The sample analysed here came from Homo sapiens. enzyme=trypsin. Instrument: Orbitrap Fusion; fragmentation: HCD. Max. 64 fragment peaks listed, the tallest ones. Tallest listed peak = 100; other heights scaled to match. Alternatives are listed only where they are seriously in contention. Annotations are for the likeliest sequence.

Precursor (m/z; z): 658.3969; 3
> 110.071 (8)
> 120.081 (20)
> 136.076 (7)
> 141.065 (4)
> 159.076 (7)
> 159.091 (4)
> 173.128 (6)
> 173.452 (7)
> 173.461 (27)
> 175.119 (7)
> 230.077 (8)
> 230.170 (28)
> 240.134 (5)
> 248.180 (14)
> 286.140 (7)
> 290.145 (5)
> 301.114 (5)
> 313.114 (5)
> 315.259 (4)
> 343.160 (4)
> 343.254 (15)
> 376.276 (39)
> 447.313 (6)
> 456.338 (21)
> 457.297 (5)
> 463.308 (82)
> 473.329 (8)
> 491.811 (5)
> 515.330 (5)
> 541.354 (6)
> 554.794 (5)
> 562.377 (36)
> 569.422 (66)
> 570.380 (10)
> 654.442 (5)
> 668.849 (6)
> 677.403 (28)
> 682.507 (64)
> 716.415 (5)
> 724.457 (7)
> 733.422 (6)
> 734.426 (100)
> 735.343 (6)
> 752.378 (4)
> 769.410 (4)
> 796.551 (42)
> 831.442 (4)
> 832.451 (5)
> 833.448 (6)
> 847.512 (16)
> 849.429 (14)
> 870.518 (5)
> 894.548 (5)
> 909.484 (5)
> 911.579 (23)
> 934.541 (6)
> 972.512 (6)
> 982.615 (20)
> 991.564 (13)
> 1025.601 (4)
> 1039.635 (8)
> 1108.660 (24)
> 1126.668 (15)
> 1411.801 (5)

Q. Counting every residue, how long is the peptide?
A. 15 residues in total.

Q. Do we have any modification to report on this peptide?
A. Yes, specifically a TMT 6/10/11-plex tag on the N-terminus, deamidation on N6 and a TMT 6/10/11-plex tag on K15.

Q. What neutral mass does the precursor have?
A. Multiplying (m/z − 1.00728) by 3 gives a neutral mass of 1972.169 Da.

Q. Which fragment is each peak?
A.
376.276,y1
463.308,y2
562.377,y3
677.403,y4
734.426,y5
847.512,y6
934.541,y7
991.564,y8
343.254,b1
456.338,b2
569.422,b3
682.507,b4
796.551,b5
911.579,b6
982.615,b7
1039.635,b8
1126.668,b9
1411.801,b12
716.415,y5-H2O
894.548,b6-NH3
1108.660,b9-H2O
315.259,a1
230.077,int(NN(deam))
286.140,int(LGD)
301.114,int(NN(deam)A)
343.160,int(INN(deam))
230.170,cleaved tag

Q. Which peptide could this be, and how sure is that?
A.
- (tmt)-LLLINN(deam)AGSLGDVSK(tmt) 98%

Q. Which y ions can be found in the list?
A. y1, y2, y3, y4, y5, y6, y7 and y8.

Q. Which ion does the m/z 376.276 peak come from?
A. That's y1 at m/z 376.276, in other words the last residue (K), charge 1+.

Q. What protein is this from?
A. Sepiapterin reductase (SPR, P35270), residues 95 to 109.